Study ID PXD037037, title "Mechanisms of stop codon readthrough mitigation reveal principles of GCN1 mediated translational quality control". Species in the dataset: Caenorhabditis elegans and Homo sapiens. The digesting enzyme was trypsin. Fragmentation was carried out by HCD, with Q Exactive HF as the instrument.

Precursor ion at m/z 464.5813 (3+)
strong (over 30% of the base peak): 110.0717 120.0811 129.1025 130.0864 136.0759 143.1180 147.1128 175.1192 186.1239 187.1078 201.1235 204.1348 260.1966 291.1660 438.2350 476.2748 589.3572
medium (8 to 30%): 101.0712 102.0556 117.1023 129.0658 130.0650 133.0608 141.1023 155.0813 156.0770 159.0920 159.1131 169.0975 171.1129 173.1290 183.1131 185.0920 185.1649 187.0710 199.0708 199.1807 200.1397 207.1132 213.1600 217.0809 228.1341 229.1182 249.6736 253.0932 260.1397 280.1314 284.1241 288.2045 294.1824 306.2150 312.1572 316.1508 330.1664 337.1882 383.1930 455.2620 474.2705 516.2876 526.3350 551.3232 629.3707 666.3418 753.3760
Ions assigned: 147.1128 = y1 | 260.1966 = y2 | 476.2748 = y4 | 589.3572 = y5 | 129.1025 = y1-H2O | 130.0864 = y1-NH3 | 284.1241 = b3-H2O | 383.1930 = b4-H2O | 102.0556 = a1
Sequence: EATVSESVLSELK, probability 90%
Modifications: none
Mass error: +2.1 ppm
Matched intensity: 22%
Bond coverage: 4 of 12
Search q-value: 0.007
Protein match: Protein mago nashi homolog (mag-1, P49029)
Species: Caenorhabditis elegans
Measured neutral mass: 1390.722 Da
Residues whose order the peaks leave open: E1-V8, S10-E11